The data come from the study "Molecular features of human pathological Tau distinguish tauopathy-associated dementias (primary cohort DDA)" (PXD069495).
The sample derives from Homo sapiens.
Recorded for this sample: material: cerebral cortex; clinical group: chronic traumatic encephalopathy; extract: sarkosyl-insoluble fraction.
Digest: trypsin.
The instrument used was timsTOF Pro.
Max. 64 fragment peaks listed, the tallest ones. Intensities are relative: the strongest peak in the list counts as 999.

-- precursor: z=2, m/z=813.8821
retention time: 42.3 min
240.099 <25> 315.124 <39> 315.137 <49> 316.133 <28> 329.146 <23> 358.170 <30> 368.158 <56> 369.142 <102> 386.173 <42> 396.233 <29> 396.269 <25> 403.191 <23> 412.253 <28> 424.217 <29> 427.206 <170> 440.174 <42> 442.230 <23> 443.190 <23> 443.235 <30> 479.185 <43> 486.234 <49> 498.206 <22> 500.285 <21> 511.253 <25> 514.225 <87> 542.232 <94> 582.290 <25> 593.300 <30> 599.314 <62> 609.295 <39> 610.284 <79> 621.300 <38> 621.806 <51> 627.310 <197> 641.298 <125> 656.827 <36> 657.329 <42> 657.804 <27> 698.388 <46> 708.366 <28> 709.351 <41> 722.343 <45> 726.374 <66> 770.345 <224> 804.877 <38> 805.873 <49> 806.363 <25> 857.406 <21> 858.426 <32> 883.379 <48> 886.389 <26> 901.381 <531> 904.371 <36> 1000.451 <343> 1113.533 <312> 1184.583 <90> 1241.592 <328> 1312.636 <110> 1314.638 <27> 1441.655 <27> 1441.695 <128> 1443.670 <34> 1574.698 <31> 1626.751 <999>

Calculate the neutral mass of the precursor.
It comes to 1625.750 Da, via (m/z − 1.00728) × 2.

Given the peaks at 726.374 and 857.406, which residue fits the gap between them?
The two peaks differ by 131.032; this matches methionine (M), residue mass 131.040.

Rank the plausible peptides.
GQEAGALVMEVDHDR
Confidence: near certain
Next best: none

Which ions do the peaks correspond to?
315.124  b3
329.146  internal QEA
358.170  a4
368.158  b4-H2O
369.142  b4-NH3
386.173  b4
427.206  y3
443.190  b5
486.234  a6
514.225  b6
542.232  y4
599.314  a7
609.295  b7-H2O
610.284  b7-NH3
621.300  y11^2
621.806  y11^2+i
627.310  b7
641.298  y5
656.827  y12^2
657.329  y12^2+i
708.366  b8-H2O
709.351  b8-NH3
726.374  b8
770.345  y6
804.877  p-H2O^2
857.406  b9
883.379  y7-H2O
901.381  y7
1000.451  y8
1113.533  y9
1184.583  y10
1241.592  y11
1312.636  y12
1441.655  y13
1626.751  p